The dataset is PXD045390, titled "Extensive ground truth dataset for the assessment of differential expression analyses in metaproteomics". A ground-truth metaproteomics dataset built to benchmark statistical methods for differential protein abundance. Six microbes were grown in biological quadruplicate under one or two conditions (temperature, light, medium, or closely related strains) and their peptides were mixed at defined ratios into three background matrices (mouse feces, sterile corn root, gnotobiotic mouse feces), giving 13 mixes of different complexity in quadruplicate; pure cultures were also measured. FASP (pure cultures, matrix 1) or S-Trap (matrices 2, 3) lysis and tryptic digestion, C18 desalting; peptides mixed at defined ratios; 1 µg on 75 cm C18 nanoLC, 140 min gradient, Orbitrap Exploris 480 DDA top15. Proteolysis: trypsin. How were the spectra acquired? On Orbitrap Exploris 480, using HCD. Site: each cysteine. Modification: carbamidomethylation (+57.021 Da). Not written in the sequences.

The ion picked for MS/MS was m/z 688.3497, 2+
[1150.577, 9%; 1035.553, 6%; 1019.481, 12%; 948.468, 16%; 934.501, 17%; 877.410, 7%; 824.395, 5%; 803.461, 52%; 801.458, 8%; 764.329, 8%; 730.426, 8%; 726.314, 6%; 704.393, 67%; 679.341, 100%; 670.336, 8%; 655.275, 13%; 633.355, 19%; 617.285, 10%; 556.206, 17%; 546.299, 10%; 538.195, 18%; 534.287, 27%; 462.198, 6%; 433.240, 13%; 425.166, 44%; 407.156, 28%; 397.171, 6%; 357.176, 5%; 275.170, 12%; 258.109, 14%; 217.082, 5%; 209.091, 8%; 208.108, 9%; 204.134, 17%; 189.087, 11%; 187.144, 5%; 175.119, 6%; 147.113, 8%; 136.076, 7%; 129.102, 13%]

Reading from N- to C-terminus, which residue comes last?
Lysine, symbol K.

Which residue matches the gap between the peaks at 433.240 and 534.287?
The spacing of 101.047 matches threonine (T), whose residue mass is 101.048.

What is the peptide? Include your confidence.
QPDTMVAVTGTAGK
Match probability: 99%

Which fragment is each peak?
147.113 y1+ +K, 204.134 y2+ +G, 275.170 y3+ +A, 433.240 y5+ +GT, 534.287 y6+ +T, 633.355 y7+ +V, 704.393 y8+ +A, 803.461 y9+ +V, 934.501 y10+ +M, 1035.553 y11+ +T, 1150.577 y12+ +D, 129.102 y1-H2O+, 208.108 b2-H2O+, 209.091 b2-NH3+, 425.166 b4-NH3+, 556.206 b5-NH3+, 655.275 b6-NH3+, 726.314 b7-NH3+, 824.395 b8-H2O+, 679.341 p-H2O++, 189.087 internal DT-CO, 217.082 internal DT